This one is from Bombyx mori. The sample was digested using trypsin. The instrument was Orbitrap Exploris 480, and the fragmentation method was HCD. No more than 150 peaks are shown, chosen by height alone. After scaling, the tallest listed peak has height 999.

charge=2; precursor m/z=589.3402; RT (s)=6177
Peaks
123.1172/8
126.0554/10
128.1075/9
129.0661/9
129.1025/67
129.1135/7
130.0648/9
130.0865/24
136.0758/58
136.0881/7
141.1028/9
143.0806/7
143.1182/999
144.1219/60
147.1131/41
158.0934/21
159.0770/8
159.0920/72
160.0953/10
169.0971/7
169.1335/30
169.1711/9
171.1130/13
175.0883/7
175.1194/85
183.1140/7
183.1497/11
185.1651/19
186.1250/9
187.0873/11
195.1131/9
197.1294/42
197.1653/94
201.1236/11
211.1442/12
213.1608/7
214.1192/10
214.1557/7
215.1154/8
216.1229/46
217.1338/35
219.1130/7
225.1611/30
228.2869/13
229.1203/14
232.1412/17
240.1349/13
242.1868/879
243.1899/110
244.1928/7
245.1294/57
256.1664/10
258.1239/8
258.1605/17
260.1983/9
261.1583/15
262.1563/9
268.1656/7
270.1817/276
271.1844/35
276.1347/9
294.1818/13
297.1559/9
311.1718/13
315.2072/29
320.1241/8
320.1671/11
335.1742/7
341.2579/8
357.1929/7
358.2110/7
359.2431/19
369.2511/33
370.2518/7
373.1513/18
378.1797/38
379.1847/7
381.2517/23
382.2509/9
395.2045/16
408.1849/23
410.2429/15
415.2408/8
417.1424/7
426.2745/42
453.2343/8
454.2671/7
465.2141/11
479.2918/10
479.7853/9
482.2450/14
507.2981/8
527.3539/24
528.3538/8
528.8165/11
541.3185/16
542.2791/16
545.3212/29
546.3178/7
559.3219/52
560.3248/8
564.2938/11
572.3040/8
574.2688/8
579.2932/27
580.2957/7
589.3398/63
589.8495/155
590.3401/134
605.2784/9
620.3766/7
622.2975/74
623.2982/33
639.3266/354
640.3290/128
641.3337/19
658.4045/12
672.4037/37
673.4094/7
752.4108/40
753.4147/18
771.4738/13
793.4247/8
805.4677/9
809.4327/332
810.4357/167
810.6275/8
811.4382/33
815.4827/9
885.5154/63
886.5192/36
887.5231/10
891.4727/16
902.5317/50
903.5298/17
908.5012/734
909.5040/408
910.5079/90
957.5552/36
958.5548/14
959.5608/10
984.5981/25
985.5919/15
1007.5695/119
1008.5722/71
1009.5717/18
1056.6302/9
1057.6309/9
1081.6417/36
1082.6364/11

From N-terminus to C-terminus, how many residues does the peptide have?
Residue count: 10.

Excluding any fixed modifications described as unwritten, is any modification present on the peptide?
Yes. To report: carbamidomethylation on the N-terminus.

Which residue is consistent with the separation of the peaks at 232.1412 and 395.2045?
The spacing of 163.0633 matches tyrosine (Y), whose residue mass is 163.0633.

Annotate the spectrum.
* 175.1194 = y1+
* 232.1412 = y2+
* 395.2045 = y3+
* 542.2791 = y4+
* 639.3266 = y5+
* 320.1671 = y5++
* 752.4108 = y6+
* 809.4327 = y7+
* 908.5012 = y8+
* 1007.5695 = y9+
* 171.1130 = b1+
* 270.1817 = b2+
* 369.2511 = b3+
* 426.2745 = b4+
* 158.0934 = y1-NH3+
* 215.1154 = y2-NH3+
* 378.1797 = y3-NH3+
* 622.2975 = y5-NH3+
* 891.4727 = y8-NH3+
* 143.1182 = a1+
* 242.1868 = a2+
* 341.2579 = a3+
* 589.3398 = prec++
* 183.1497 = IP-CO internal
* 211.1442 = IP internal
* 217.1338 = PF-CO internal
* 245.1294 = PF internal
* 256.1664 = VVG internal
* 268.1656 = GIP internal
* 358.2110 = IPF internal
* 465.2141 = PFYG internal
* 129.1135 = immonium R
* 136.0758 = immonium Y
* 144.1219 = a1+ iso1
* 243.1899 = a2+ iso1
* 244.1928 = a2+ iso2
* 271.1844 = b2+ iso1
* 370.2518 = b3+ iso1
* 379.1847 = y3-NH3+ iso1
* 623.2982 = y5-NH3+ iso1
* 640.3290 = y5+ iso1
* 641.3337 = y5+ iso2
* 753.4147 = y6+ iso1
* 810.4357 = y7+ iso1
* 811.4382 = y7+ iso2
* 909.5040 = y8+ iso1
* 910.5079 = y8+ iso2
* 1008.5722 = y9+ iso1
* 1009.5717 = y9+ iso2

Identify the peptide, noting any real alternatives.
(cam)-LVVGIPFYGR (prob. 0.90)